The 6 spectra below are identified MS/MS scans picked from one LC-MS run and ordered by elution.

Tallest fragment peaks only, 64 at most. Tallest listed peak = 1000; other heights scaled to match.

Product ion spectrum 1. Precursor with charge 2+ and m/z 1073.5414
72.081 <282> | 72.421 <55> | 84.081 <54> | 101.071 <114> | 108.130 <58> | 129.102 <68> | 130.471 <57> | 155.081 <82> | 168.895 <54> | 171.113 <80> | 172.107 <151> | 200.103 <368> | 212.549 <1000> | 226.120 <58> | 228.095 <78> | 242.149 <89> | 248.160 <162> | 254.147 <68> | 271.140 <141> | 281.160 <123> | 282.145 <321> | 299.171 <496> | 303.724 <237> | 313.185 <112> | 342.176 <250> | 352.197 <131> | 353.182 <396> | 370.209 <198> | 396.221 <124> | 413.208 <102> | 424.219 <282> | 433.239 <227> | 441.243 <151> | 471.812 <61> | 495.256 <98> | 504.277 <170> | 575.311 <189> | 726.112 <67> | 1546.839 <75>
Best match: QAVAAATNTNDITTAQAAGQTK
Certainty: 90%
Other contenders: none
Modified residues: none | Bonds covered: 8 of 21 | Taxon: Fructobacillus tropaeoli
Explained peaks: {"immonium V": 72.081, "immonium K-NH3": 84.081, "a1": 101.071, "y1-H2O": 129.102, "internal AV": 171.113, "a2": 172.107, "b2": 200.103, "internal AVA": 242.149, "y2": 248.160, "internal AQA": 271.140, "b3-H2O": 281.160, "b3-NH3": 282.145, "b3": 299.171, "internal AVAA": 313.185, "internal AQAA": 342.176, "b4-H2O": 352.197, "b4-NH3": 353.182, "b4": 370.209, "b5-NH3": 424.219, "y4": 433.239, "b5": 441.243, "b6-NH3": 495.256, "y5": 504.277, "y6": 575.311}

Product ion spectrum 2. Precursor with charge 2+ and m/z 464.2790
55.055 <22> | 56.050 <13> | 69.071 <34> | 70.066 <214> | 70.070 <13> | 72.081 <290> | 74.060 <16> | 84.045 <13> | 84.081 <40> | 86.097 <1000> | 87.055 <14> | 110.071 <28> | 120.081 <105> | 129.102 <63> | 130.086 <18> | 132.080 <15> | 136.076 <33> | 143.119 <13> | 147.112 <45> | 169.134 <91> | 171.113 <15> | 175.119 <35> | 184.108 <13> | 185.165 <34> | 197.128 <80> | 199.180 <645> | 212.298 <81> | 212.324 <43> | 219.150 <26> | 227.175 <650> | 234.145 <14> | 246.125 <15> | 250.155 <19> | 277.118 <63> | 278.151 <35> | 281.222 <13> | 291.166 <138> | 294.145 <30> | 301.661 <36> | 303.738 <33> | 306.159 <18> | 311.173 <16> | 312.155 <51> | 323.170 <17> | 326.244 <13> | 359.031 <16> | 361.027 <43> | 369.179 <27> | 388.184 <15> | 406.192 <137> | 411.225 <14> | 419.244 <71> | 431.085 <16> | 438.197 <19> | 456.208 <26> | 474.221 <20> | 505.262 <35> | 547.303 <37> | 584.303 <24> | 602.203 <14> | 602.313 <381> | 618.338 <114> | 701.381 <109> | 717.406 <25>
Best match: ILVPVDGSK
Certainty: 99%
Other contenders: none
Modified residues: none | Bonds covered: 7 of 8 | Taxon: Fructobacillus tropaeoli
Explained peaks: {"immonium P": 70.066, "immonium V": 72.081, "immonium K-NH3": 84.081, "immonium L/I": 86.097, "y1-H2O": 129.102, "y1-NH3": 130.086, "y1": 147.112, "internal VP-CO": 169.134, "internal VP": 197.128, "a2": 199.180, "b2": 227.175, "y2": 234.145, "y3": 291.166, "y6++": 301.661, "internal PVD": 312.155, "b3": 326.244, "internal PVDG": 369.179, "y4-H2O": 388.184, "y4": 406.192, "internal VPVD": 411.225, "internal PVDGS": 456.208, "y5": 505.262, "y6-H2O": 584.303, "y6": 602.313, "y7": 701.381}
Likely co-fragmented peptide: NPVAQIMR (2+), giving y1 175.119, y2 306.159, b3 311.173, y3 419.244, y4 547.303, y5 618.338, y6 717.406

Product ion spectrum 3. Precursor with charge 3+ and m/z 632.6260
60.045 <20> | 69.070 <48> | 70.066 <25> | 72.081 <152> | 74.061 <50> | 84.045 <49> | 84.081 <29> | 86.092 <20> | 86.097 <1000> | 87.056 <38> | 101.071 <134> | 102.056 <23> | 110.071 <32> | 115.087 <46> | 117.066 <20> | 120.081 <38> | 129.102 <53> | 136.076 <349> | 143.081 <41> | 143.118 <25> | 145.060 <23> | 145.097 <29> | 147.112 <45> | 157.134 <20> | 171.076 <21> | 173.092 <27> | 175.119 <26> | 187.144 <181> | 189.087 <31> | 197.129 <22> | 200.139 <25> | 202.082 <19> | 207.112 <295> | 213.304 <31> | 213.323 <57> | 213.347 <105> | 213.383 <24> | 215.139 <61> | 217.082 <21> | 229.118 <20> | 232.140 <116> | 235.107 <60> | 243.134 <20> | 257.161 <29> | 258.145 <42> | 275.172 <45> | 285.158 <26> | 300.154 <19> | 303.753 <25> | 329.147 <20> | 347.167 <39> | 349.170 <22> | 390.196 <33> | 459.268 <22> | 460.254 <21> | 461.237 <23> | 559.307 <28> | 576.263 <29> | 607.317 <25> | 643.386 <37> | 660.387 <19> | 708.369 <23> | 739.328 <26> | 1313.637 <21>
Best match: GSQGDVNGIITDYDADQK
Certainty: 90%
Other contenders: none
Modified residues: none | Bonds covered: 7 of 17 | Taxon: Fructobacillus tropaeoli
Explained peaks: {"immonium S": 60.045, "immonium V": 72.081, "y1++": 74.061, "immonium Q-NH3": 84.045, "immonium K-NH3": 84.081, "immonium L/I": 86.097, "immonium N": 87.056, "immonium Q": 101.071, "a2": 117.066, "y1-H2O": 129.102, "immonium Y": 136.076, "b2": 145.060, "y1": 147.112, "internal IT-CO": 187.144, "internal TD-CO": 189.087, "internal IT-H2O": 197.129, "internal IT": 215.139, "internal TD": 217.082, "y2-H2O": 257.161, "y2-NH3": 258.145, "y2": 275.172, "internal NGI": 285.158, "internal DVN": 329.147, "y3": 390.196, "y4": 461.237, "y5": 576.263, "y6": 739.328}

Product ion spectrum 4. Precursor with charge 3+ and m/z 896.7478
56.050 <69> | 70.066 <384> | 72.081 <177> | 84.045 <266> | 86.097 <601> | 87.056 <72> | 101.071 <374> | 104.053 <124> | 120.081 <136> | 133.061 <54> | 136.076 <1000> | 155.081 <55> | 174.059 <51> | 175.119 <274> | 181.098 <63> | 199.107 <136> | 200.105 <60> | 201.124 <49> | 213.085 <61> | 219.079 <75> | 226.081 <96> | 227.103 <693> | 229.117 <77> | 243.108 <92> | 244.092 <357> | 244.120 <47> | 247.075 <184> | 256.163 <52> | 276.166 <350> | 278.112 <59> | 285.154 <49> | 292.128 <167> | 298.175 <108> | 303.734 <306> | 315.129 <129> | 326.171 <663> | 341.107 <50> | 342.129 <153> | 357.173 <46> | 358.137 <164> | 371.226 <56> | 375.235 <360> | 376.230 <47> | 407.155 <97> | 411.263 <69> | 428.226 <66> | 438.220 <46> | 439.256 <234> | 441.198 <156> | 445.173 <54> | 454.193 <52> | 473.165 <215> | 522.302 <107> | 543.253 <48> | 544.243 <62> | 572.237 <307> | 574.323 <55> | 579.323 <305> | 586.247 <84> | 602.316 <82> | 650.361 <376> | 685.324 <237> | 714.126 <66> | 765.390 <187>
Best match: MDPEVLYNQDLDQAYQDAGFVTR
Certainty: 99%
Other contenders: none
Modified residues: none | Bonds covered: 11 of 22
Explained peaks: {"immonium P": 70.066, "immonium V": 72.081, "immonium E-H2O": 84.045, "immonium L/I": 86.097, "immonium N": 87.056, "immonium Q": 101.071, "immonium M": 104.053, "immonium F": 120.081, "immonium Y": 136.076, "y1": 175.119, "internal PE-CO": 199.107, "internal QA": 200.105, "internal VT": 201.124, "internal DP": 213.085, "a2": 219.079, "internal PE": 227.103, "internal EV": 229.117, "internal NQ": 243.108, "internal QD": 244.092, "b2": 247.075, "y2": 276.166, "internal YN": 278.112, "internal YQ": 292.128, "internal DQA": 315.129, "internal PEV": 326.171, "internal DPE": 342.129, "internal QDL": 357.173, "internal NQD": 358.137, "y3": 375.235, "internal YQD": 407.155, "y8-H2O++": 438.220, "internal PEVL": 439.256, "internal DPEV": 441.198, "a4": 445.173, "b4": 473.165, "y4": 522.302, "a5": 544.243, "b5": 572.237, "y5": 579.323, "internal PEVLY": 602.316, "y6": 650.361, "b6": 685.324, "y7": 765.390}

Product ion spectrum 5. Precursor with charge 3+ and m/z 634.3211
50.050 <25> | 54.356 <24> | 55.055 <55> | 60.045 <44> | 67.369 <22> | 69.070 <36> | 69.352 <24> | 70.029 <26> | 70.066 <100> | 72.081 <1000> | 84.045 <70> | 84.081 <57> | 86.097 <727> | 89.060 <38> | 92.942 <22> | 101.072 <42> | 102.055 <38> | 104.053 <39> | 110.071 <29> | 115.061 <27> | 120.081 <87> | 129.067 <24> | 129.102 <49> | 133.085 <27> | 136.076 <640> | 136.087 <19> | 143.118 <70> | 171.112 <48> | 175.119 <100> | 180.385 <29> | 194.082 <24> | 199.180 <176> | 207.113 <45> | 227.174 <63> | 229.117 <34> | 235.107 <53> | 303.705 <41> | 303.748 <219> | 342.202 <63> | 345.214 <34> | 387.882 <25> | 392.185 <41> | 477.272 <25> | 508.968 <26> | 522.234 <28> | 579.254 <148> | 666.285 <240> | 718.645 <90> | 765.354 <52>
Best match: ILDYIGGAVYAVSGSMER
Certainty: 90%
Other contenders: none
Modified residues: none | Bonds covered: 7 of 17 | Taxon: Fructobacillus tropaeoli
Explained peaks: {"immonium S": 60.045, "immonium V": 72.081, "immonium E-H2O": 84.045, "immonium L/I": 86.097, "internal GA-CO": 101.072, "immonium E": 102.055, "immonium M": 104.053, "internal GA": 129.067, "immonium Y": 136.076, "internal IG-CO": 143.118, "internal IG": 171.112, "y1": 175.119, "a2": 199.180, "internal YA-CO": 207.113, "b2": 227.174, "internal LD": 229.117, "internal YA": 235.107, "b3": 342.202, "y4": 522.234, "y5": 579.254, "y6": 666.285, "y7": 765.354}

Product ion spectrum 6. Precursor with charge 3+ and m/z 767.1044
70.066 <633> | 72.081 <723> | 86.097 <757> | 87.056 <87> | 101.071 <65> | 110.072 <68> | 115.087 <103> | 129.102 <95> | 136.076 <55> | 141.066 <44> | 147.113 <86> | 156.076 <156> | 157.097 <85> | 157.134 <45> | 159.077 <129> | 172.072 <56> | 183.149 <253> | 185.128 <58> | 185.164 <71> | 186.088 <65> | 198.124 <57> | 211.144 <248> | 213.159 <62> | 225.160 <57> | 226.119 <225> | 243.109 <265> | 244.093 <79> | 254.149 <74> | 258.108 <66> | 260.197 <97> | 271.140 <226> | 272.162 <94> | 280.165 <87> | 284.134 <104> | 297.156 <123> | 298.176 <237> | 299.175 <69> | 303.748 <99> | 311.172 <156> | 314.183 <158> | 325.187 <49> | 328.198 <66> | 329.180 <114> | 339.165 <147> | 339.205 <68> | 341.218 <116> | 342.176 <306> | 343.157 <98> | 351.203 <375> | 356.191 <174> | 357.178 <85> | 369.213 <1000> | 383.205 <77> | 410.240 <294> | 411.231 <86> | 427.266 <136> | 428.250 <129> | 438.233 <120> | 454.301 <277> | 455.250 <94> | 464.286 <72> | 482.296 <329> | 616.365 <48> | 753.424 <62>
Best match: VGNALPLSAIPEGTLIHNIELK
Certainty: 90%
Other contenders: none
Modified residues: none | Bonds covered: 7 of 21 | Taxon: Fructobacillus tropaeoli
Explained peaks: {"immonium P": 70.066, "immonium V": 72.081, "immonium L/I": 86.097, "immonium N": 87.056, "immonium H": 110.072, "a2": 129.102, "y1": 147.113, "b2": 157.097, "internal GNA": 243.109, "internal LSA-H2O": 254.149, "y2": 260.197, "b3": 271.140, "internal LSA": 272.162, "internal PLS-H2O": 280.165, "internal PLS": 298.176, "a4": 314.183, "internal NIE-H2O": 339.165, "b4": 342.176, "internal GNAL": 356.191, "internal NIE": 357.178, "internal PLSA": 369.213, "b5-NH3": 438.233, "internal PLSAI": 482.296, "y5": 616.365, "y6": 753.424}

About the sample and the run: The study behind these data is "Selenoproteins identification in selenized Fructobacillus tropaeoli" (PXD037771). The biological source of the sample is Fructobacillus tropaeoli. The sample: strain: CRL 2034; material: cell-free extract; medium: MRSf; time: 24 h growth; extract: size-exclusion chromatography selenium peak fraction, trypsin digest. Cleaved with trypsin. Which instrument and fragmentation? Q Exactive HF and HCD.